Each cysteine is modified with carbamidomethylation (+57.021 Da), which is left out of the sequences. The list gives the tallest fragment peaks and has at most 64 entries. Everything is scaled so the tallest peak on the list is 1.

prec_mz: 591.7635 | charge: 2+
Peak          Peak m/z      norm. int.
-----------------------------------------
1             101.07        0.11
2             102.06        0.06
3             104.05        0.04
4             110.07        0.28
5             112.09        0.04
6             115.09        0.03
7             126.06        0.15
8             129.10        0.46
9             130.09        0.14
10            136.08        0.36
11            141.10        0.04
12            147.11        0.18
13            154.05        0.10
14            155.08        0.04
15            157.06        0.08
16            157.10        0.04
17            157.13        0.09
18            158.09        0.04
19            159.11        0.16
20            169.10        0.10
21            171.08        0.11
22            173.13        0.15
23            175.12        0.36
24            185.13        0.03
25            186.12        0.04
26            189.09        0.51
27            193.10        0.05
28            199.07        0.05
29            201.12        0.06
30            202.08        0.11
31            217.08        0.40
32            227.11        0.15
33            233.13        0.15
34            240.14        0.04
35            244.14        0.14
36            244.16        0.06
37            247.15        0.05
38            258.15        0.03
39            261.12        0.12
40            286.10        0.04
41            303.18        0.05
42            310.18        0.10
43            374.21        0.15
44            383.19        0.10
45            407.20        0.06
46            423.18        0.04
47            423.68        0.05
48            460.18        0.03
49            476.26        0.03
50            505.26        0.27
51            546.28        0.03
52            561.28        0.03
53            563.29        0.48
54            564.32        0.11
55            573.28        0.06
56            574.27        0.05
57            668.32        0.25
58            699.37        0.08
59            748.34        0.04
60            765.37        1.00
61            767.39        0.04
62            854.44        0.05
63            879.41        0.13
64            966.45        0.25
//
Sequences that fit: {"SESNPYMAQR": "99%"}
Chemical formula: C48H75N15O18S
Precursor error: -0.9 ppm
Share of listed intensity explained: 53%
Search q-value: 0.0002
Organism: Neurospora crassa
Observed mass: 1181.512 Da
Order not fixed by the main ion series: S1-E2
Explained peaks: 765.37 = y6; 189.09 = a2; 217.08 = b2; 175.12 = y1; 136.08 = imm Y; 505.26 = y4; 966.45 = y8; 668.32 = y5; 233.13 = internal PY-CO; 374.21 = y3; 879.41 = y7; 261.12 = internal PY; 202.08 = internal SN; 101.07 = imm Q; 383.19 = y6^2+; 102.06 = imm E; 199.07 = b2-H2O; 303.18 = y2; 158.09 = y1-NH3; 286.10 = b3-H2O; 104.05 = imm M; 112.09 = imm R-NH3; 748.34 = y6-NH3

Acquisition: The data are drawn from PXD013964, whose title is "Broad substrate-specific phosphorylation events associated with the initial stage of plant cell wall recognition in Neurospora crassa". Organism: Neurospora crassa. Sample conditions: strain: FGSC 2489; genotype: wild type; medium: Vogel's salts, pre-grown on 2% sucrose; treatment: cellobiose; dose: 0.5%; time: 2 minute. Peptides were produced with trypsin as the protease. The instrument was Q Exactive.